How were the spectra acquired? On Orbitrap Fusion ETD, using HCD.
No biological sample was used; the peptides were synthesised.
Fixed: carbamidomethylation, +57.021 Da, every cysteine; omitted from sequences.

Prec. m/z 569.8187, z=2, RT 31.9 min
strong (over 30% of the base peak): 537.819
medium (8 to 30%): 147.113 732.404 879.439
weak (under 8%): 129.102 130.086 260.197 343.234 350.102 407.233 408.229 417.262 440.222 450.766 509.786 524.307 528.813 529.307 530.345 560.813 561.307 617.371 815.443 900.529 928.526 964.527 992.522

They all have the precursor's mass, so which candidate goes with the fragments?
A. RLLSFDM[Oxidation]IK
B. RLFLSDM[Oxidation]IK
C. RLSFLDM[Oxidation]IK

Best fit: B
b and y ions matched: 8 for A, 10 for B and 8 for C.

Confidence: 0.99
Fragment matches: 129.10 is y1-H2O | 130.09 is y1-NH3 | 147.11 is y1 | 260.20 is y2 | 343.23 is y3-CH4SO | 350.10 is int. SDM[Oxidation] | 407.23 is y3 | 408.23 is y3 M+1 | 417.26 is b3 | 440.22 is b7++ | 530.35 is b4 | 537.82 is p-CH4SO++ | 560.81 is p-H2O++ | 561.31 is p-NH3++ | 617.37 is b5 | 732.40 is b6 | 815.44 is b7-CH4SO | 879.44 is b7 | 928.53 is b8-CH4SO | 964.53 is a8 | 992.52 is b8